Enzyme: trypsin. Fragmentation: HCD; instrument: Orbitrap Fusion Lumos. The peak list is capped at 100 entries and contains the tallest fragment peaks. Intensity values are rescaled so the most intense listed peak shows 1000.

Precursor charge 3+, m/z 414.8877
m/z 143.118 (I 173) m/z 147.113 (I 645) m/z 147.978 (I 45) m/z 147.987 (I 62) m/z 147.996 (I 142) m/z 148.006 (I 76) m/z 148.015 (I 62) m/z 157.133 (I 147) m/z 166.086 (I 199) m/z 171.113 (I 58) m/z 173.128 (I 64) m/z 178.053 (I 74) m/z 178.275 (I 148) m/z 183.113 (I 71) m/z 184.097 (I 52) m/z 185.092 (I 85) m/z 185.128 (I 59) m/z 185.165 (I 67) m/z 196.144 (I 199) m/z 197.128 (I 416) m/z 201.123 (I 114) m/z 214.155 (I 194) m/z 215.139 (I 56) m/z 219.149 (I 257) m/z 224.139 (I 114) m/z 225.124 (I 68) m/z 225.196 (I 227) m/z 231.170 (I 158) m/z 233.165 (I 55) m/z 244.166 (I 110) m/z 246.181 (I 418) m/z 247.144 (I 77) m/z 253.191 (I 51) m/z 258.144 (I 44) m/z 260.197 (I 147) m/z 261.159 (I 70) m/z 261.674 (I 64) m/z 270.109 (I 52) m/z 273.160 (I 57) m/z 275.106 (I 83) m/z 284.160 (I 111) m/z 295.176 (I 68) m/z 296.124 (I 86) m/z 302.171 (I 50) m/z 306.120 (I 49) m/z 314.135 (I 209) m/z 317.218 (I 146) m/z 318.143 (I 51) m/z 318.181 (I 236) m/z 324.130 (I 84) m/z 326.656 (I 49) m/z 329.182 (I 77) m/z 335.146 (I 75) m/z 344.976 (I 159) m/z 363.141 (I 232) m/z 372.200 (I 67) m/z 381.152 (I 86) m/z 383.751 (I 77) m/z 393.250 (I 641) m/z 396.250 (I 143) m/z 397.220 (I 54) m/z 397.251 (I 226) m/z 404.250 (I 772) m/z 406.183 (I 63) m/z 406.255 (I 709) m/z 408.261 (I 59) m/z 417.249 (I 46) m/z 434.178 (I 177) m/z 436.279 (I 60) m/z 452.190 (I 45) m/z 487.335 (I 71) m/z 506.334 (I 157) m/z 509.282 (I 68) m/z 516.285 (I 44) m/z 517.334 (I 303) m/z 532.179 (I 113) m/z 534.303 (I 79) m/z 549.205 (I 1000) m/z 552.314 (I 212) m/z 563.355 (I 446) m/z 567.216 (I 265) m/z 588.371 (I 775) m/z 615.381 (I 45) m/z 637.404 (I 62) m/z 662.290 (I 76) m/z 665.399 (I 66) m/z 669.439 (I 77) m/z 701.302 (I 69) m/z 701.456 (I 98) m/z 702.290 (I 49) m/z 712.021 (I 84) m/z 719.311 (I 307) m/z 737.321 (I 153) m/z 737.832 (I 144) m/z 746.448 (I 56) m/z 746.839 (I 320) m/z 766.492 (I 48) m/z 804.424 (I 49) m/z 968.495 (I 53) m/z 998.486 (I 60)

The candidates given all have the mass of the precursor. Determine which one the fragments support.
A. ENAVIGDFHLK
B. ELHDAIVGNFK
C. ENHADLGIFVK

Answer: C (ENHADLGIFVK).

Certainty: almost certain
What each peak is:
y1	147.113
y2	246.181
y3	393.250
y3++	197.128
y4	506.334
y5	563.355
b3	381.152
b4	452.190
b5	567.216
b7	737.321
b3-H2O	363.141
b4-H2O	434.178
b5-H2O	549.205
b5-H2O++	275.106
b6-H2O	662.290
b7-H2O	719.311
int. GIF	318.181
int. HAD	324.130
int. GIFV	417.249